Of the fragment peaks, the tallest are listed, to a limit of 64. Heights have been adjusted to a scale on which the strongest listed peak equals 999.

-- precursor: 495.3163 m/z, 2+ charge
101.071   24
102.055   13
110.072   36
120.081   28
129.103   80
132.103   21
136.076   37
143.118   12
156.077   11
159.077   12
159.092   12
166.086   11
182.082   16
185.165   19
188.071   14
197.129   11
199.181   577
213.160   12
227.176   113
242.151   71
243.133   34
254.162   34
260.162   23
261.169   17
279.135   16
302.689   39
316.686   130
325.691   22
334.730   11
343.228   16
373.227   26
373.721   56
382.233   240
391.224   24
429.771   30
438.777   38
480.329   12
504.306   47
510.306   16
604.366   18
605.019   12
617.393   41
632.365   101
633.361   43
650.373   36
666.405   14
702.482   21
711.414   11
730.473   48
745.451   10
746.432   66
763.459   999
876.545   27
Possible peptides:
- IIPRHLQL (0.99)
Formula: C46H80N14O10; Precursor error: -0.1 ppm; Matched intensity: 80%; Cleavages seen: 7 of 7; Precursor neutral mass: 988.618 Da; Residues whose order the peaks leave open: none
Labelled peaks: {"101.071": "Imm-Q", "110.072": "Imm-H", "132.103": "y1", "199.181": "a2", "227.176": "b2", "242.151": "y2-H2O", "243.133": "y2-NH3", "254.162": "PR internal", "260.162": "y2", "373.721": "y6-NH3^2", "382.233": "y6^2", "391.224": "PRH internal", "429.771": "b7^2", "438.777": "y7^2", "480.329": "b4", "504.306": "IPRH internal", "510.306": "y4", "617.393": "b5", "632.365": "PRHLQ internal", "666.405": "y5", "702.482": "a6", "730.473": "b6", "746.432": "y6-NH3", "763.459": "y6", "876.545": "y7"}

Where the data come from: The specimen is from Homo sapiens. Hypotonic sperm lysis, reduction/alkylation, HCl acid extraction and TCA precipitation of protamines; SDS-PAGE protamine 1/2 bands digested with trypsin, chymotrypsin or elastase; nanoLC C18 30 min gradient, Orbitrap Fusion Lumos data-dependent MS/MS. Experimental condition: material: sperm; extract: acid-extracted protamines, gel bands of protamine 1 and 2. Proteolysis was carried out with chymotrypsin. The mass spectrometer was Orbitrap Fusion Lumos.